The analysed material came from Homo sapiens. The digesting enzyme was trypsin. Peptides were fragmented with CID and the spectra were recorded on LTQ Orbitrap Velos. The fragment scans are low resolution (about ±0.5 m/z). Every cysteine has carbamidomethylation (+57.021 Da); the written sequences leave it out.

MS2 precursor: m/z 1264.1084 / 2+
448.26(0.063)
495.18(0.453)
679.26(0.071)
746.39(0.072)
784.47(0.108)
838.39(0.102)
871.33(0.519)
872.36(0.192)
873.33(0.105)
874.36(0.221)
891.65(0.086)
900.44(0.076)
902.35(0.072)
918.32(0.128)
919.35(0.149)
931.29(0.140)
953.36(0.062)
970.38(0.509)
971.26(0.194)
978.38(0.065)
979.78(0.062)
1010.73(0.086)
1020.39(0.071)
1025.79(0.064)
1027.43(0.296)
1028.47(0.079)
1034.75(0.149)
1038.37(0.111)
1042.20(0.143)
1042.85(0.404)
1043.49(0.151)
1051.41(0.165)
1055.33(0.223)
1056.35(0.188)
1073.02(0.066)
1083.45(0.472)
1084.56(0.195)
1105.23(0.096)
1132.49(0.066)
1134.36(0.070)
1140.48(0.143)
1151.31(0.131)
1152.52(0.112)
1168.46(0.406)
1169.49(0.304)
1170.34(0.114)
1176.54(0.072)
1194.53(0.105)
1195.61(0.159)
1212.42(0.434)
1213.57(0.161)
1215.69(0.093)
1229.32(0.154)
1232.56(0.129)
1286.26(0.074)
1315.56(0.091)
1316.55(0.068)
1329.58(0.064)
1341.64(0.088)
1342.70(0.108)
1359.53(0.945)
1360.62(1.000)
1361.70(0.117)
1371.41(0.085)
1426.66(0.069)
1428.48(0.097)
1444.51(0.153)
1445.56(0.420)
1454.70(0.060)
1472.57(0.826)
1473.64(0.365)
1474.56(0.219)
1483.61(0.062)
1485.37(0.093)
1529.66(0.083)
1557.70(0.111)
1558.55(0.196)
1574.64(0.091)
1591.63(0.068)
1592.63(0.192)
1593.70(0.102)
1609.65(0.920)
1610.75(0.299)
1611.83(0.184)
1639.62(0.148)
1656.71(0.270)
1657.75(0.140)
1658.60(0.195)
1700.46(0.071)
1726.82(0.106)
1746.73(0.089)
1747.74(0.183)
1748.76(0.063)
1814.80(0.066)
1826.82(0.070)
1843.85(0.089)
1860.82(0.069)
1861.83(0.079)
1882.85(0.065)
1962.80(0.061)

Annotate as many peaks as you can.
495.18 y4
871.33 y8
970.38 y9 +V
1083.45 y10 +L
1212.42 y11 +E
1359.53 y12 +F
1472.57 y13 +I
1609.65 y14 +H
1746.73 y15 +H
874.36 y15²⁺
1860.82 y16 +N
1051.41 y18²⁺ +QL
918.32 b7
1055.33 b8 +H
1168.46 b9 +I
1315.56 b10 +F
1444.51 b11 +E
1557.70 b12 +L
1656.71 b13 +V
679.26 y6-H2O
953.36 y9-NH3
1454.70 y13-H2O
1591.63 y14-H2O
1592.63 y14-NH3
978.38 y17-H2O²⁺
900.44 b7-H2O
1038.37 b8-NH3
1426.66 b11-H2O
1639.62 b13-NH3
1027.43 a8
1140.48 a9
1529.66 a12
872.36 y8 iso1
971.26 y9 iso1
1056.35 b8 iso1
1084.56 y10 iso1
1169.49 b9 iso1
1213.57 y11 iso1
1316.55 b10 iso1
1360.62 y12 iso1
1473.64 y13 iso1
1593.70 y14-NH3 iso1
1610.75 y14 iso1
1657.75 b13 iso1
1861.83 y16 iso1

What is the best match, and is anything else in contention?
FYDQLNHHIFELVSSSDANER(+6), 0.99

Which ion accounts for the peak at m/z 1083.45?
m/z 1083.45 is identified as y10, representing the last 10 residues (LVSSSDANER), charge 1+.

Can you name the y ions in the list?
y4, y8, y9, y10, y11, y12, y13, y14, y15, y16 and y18.

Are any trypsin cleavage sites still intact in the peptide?
Missed sites: 0.